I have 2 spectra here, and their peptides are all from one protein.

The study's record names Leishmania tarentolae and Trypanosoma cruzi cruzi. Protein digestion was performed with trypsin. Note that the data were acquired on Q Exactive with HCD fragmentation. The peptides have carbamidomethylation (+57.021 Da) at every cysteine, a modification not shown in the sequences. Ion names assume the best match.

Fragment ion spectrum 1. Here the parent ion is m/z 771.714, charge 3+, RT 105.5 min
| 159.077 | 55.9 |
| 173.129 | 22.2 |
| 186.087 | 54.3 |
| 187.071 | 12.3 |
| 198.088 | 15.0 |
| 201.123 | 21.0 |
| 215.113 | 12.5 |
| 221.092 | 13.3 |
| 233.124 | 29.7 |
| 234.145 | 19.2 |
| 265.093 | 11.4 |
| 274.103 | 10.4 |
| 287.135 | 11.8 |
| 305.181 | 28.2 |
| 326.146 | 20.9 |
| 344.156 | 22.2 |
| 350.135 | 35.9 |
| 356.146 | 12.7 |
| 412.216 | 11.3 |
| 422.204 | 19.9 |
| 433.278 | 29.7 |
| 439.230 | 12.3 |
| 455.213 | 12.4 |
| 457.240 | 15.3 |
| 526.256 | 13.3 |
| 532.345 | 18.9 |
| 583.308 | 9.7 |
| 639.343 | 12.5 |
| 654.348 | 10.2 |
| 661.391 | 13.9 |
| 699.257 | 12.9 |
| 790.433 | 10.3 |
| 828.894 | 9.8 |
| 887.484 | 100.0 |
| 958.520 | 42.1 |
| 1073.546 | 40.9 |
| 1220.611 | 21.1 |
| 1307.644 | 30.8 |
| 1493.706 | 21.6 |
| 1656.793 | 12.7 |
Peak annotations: y2 +SK (234.145), y3 +A (305.181), y4 +K (433.278), y5 +V (532.345), y6 +E (661.391), y7 +E (790.433), y8 +P (887.484), y9 +A (958.520), y10 +D (1073.546), y11 +F (1220.611), y12 +S (1307.644), y14 +GE (1493.706), y15 +Y (1656.793), y15++ (828.894), b2 +GT (159.077), b4 +GQ (344.156), b5 +L (457.240), b3-H2O (198.088), b4-H2O (326.146), b5-H2O (439.230), b6-H2O (526.256), b7-H2O (639.343), internal LS-CO (173.129), internal GQ (186.087), internal GE (187.071), internal LS (201.123), internal YG (221.092), internal GES (274.103), internal TGQ (287.135), internal YGE (350.135), internal PEE (356.146), internal PEEV (455.213), internal PEEVK (583.308), internal PEEVKA (654.348)
Suggested sequence: GTGQLSIYGESFDAPEEVKASK [confident, 99%]

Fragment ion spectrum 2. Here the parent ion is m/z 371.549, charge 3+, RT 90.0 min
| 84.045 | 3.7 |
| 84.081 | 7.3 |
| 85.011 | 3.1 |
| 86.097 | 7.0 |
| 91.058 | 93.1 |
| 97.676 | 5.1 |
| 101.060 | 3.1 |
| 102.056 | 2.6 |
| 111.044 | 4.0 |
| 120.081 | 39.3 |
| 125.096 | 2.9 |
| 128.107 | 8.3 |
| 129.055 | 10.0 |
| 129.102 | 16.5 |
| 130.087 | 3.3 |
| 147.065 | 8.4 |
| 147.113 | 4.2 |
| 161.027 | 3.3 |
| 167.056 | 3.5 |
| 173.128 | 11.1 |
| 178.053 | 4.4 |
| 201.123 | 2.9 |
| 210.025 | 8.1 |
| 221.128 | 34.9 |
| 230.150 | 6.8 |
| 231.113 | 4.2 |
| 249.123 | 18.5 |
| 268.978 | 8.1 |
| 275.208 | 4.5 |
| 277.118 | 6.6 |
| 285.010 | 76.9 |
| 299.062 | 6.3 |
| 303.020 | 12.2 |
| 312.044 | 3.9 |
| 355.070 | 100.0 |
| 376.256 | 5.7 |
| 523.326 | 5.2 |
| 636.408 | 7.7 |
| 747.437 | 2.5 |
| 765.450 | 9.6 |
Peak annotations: y1 +K (147.113), y2 +K (275.208), y3 +T (376.256), y4 +F (523.326), y5 +L (636.408), y6 +E (765.450), b2 +VT (201.123), y1-H2O (129.102), y1-NH3 (130.087), y6-H2O (747.437), a2 (173.128), imm(E-H2O) (84.045), imm(K-NH3) (84.081), imm(L/I) (86.097), imm(E) (102.056), imm(F) (120.081)
Suggested sequence: VTFELFTKK [confident, 99%]

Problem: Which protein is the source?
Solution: Cyclophilin-like protein (LtaPh_3632100, A0A640KWL3, Leishmania tarentolae).

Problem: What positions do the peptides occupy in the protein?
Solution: VTFELFTKK (149-157), GTGQLSIYGESFDAPEEVKASK (223-244).

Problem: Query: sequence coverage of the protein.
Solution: 31/319 residues (10%).